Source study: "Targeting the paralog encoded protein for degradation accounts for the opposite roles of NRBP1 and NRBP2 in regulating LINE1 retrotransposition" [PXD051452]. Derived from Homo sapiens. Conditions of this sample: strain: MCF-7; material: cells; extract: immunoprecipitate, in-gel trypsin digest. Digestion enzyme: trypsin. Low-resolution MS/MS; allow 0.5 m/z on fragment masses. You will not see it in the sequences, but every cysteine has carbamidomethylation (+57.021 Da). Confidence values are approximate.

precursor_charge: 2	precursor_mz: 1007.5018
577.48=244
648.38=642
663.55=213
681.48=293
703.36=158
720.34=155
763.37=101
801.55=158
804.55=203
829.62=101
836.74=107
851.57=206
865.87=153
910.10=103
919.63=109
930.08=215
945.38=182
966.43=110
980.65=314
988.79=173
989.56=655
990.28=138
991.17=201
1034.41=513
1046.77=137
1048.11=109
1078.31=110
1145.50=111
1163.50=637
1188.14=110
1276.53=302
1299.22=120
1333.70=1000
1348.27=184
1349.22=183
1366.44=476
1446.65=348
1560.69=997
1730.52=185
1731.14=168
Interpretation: [Acetyl]-LQGINLGLEDDGVADESVK, 0.70
Precursor neutral mass: 2012.989 Da
Marked peaks: 1333.70 is y13, 1560.69 is y15, 648.38 is y6, 1163.50 is y11, 1034.41 is y10, 1366.44 is b13, 1446.65 is y14, 980.65 is b9, 1276.53 is y12, 681.48 is b6, 577.48 is y5, 930.08 is y18^2, 663.55 is b6-H2O, 851.57 is b8, 804.55 is y8, 1731.14 is y17, 720.34 is b7-H2O, 865.87 is y17^2, 1145.50 is y11-H2O, 919.63 is y9